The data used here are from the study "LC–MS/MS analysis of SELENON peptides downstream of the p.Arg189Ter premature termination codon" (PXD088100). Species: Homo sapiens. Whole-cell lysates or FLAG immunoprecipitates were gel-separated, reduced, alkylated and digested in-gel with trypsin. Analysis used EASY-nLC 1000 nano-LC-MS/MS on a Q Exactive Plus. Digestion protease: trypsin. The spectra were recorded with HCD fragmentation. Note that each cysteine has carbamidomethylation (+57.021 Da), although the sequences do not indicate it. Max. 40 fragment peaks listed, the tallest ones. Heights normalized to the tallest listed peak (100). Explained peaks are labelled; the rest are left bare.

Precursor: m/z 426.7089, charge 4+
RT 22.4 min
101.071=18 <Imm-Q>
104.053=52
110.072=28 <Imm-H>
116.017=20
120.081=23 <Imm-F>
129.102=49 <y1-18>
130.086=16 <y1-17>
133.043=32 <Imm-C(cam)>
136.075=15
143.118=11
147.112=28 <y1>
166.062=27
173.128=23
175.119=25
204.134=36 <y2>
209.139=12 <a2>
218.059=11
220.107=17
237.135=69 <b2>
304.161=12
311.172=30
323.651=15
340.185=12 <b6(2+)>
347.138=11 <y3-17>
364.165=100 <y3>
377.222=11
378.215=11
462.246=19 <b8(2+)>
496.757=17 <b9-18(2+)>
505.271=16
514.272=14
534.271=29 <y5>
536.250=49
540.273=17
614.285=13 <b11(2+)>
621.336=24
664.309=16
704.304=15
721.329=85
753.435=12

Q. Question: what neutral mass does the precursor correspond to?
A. Using (m/z − 1.00728) × 4, the mass is 1702.806 Da.

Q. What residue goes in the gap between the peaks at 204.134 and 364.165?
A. Gap 160.031: cysteine (C) with carbamidomethylation, residue mass 160.031.

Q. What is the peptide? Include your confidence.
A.
1. VHTGQRPFSCGICGK 0.99

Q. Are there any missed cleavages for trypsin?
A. The peptide contains none.

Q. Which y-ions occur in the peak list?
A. y1, y2, y3 and y5.